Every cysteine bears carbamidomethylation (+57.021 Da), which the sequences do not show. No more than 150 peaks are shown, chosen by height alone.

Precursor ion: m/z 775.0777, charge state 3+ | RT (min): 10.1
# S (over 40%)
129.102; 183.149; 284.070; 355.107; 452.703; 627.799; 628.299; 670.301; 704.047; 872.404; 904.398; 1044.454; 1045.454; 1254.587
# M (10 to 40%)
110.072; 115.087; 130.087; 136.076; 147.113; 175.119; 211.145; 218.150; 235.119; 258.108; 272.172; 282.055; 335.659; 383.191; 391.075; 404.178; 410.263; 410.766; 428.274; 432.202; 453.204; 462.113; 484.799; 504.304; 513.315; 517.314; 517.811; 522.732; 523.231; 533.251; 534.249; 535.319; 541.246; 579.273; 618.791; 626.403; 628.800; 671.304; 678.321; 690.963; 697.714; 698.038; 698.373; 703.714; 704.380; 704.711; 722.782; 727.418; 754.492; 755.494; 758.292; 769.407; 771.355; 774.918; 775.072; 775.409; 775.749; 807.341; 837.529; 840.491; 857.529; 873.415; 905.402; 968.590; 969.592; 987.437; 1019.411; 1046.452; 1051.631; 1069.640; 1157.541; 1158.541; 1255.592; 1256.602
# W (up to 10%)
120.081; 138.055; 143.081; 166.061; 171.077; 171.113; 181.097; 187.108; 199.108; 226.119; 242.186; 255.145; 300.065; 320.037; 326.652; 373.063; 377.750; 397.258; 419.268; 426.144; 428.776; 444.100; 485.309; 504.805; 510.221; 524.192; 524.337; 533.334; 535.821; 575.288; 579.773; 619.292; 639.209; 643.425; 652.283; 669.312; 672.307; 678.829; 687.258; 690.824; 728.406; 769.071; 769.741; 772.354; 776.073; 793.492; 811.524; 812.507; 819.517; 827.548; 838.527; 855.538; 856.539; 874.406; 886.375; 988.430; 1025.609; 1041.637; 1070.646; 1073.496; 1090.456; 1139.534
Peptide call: VDKRVELKTPLGDTTHTCPR
Reliability: 0.99
Theoretical neutral mass: 2322.2114 Da | Mass error: -0.1 ppm | Intensity explained: 46% | Source protein: Immunoglobulin heavy constant gamma 3 (IGHG3, P01860) | Position in protein: 94-113 | Organism: Homo sapiens
Peak identities: y1 175.119, y2 272.172, y3 432.202, y4 533.251, y5 670.301, y5++ 335.659, y6 771.355, y7 872.404, y8 987.437, y9 1044.454, y9++ 522.732, y10 1157.541, y10++ 579.273, y11 1254.587, y11++ 627.799, y12++ 678.321, y18+++ 703.714, b6 727.418, b7 840.491, b8 968.590, b8++ 484.799, b9 1069.640, b9++ 535.319, y2-NH3 255.145, y5-H2O++ 326.652, y10-H2O 1139.534, y11-H2O++ 618.791, y12-H2O++ 669.312, b9-H2O 1051.631, a2 187.108, a9 1041.637, prec-H2O+++ 769.071, prec-NH3+++ 769.407, internal PLGD 383.191, internal KRVE 513.315, imm(H) 110.072, y9++ 13C 523.231, b9++ 13C 535.821, y10++ 13C 579.773, y11-H2O++ 13C 619.292, y11++ 13C 628.299, y11++ 13C2 628.800, y5 13C 671.304, y5 13C2 672.307, y18+++ 13C 704.047, y18+++ 13C2 704.380, y18+++ 13C3 704.711, prec-NH3+++ 13C 769.741, y6 13C 772.354, y7 13C 873.415, b8 13C 969.592, y9 13C 1045.454, y9 13C2 1046.452, b9 13C 1070.646, y10 13C 1158.541, y11 13C 1255.592, y11 13C2 1256.602

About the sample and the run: Biological source: Homo sapiens. Conditions of this sample: material: PBMC supernatant (secretome). The digestion used trypsin. Fragmented using HCD.